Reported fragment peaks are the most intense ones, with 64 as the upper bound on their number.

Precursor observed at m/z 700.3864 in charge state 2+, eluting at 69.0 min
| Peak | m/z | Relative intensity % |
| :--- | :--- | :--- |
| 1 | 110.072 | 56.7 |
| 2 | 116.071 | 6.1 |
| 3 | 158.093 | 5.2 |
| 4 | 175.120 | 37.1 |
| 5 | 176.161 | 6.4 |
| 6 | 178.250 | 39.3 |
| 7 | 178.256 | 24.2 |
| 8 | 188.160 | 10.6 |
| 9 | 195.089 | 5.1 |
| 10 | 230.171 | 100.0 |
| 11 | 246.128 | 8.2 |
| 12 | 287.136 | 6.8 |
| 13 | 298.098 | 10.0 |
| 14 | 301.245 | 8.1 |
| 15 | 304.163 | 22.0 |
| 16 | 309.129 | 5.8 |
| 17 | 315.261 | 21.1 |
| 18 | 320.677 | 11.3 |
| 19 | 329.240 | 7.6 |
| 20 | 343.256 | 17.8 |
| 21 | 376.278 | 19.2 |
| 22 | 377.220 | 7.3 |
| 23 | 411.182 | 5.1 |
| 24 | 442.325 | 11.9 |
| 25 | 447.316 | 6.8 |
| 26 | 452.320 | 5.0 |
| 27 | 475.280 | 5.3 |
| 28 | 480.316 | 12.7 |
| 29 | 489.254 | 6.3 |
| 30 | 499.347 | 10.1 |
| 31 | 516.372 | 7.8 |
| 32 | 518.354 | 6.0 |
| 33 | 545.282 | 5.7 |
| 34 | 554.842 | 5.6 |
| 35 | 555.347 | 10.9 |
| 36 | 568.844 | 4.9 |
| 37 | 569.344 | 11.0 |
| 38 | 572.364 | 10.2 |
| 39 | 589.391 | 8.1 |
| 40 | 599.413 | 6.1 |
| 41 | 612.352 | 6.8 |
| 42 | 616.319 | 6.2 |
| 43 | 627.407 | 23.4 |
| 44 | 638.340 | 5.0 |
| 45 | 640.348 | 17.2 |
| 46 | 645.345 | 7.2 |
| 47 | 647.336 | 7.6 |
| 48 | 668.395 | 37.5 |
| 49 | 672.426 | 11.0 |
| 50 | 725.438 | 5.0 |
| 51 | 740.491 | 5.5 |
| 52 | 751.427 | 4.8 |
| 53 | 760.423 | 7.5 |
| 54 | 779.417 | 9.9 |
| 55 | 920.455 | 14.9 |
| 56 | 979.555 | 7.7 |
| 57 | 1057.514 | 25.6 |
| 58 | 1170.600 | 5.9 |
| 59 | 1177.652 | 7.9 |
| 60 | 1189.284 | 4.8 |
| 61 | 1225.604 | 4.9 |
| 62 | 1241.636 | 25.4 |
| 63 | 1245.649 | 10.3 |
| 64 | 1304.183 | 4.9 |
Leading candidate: (tmt)-IHC(cam)ILTEER
Est. probability: 0.99
Monoisotopic mass: 1398.7492 Da | Mass error: +6.4 ppm | Matched intensity: 45% | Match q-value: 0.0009 | Source protein: GTPase Era (era, B8FUL0) | Taxon: Desulfitobacterium hafniense | Order taken from the database: L5-E7
What each peak is: [(175.120, "y1"), (304.163, "y2"), (647.336, "y5"), (760.423, "y6"), (920.455, "y7"), (1057.514, "y8"), (343.256, "b1"), (480.316, "b2"), (640.348, "b3"), (377.220, "b4 2+"), (158.093, "y1-NH3"), (287.136, "y2-NH3"), (475.280, "b6-H2O 2+"), (315.261, "a1"), (452.320, "a2"), (612.352, "a3"), (411.182, "HC(cam)I internal"), (110.072, "H immonium"), (230.171, "intact tag")]

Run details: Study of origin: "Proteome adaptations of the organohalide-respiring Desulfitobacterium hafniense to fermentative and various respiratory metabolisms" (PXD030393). Sample source (organism): Desulfitobacterium hafniense DCB-2. The enzyme used for digestion was trypsin. Peptides were fragmented with HCD and the spectra were recorded on Orbitrap Fusion Lumos.